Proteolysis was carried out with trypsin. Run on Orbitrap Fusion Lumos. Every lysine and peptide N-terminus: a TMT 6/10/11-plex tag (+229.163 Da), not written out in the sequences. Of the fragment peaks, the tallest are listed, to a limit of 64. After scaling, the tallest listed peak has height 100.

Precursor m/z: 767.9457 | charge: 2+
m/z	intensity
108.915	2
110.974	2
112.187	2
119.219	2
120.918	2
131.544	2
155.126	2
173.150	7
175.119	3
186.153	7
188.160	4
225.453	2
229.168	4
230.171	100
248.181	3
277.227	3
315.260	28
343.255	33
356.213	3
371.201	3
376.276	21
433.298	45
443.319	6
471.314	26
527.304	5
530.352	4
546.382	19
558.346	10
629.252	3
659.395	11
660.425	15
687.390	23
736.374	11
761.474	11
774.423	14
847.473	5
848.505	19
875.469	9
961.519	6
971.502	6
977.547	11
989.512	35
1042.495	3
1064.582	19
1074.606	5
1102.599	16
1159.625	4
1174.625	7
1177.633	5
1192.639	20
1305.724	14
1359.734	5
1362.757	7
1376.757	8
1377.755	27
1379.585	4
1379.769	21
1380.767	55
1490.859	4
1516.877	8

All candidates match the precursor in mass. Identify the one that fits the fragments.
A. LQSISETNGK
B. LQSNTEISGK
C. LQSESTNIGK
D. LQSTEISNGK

Option C.

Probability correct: 99%
Peak assignments: tag ion 230.17, a1 315.26, b1 343.26, y1 376.28, y2 433.30, a2 443.32, b2 471.31, a3 530.35, y3 546.38, b3 558.35, a4 659.40, y4 660.43, b4 687.39, y5 761.47, b5 774.42, a6 847.47, y6 848.51, b6 875.47, a7 961.52, b7-H2O 971.50, y7 977.55, b7 989.51, y8 1064.58, a8 1074.61, b8 1102.60, b9 1159.63, y9-H2O 1174.63, y9 1192.64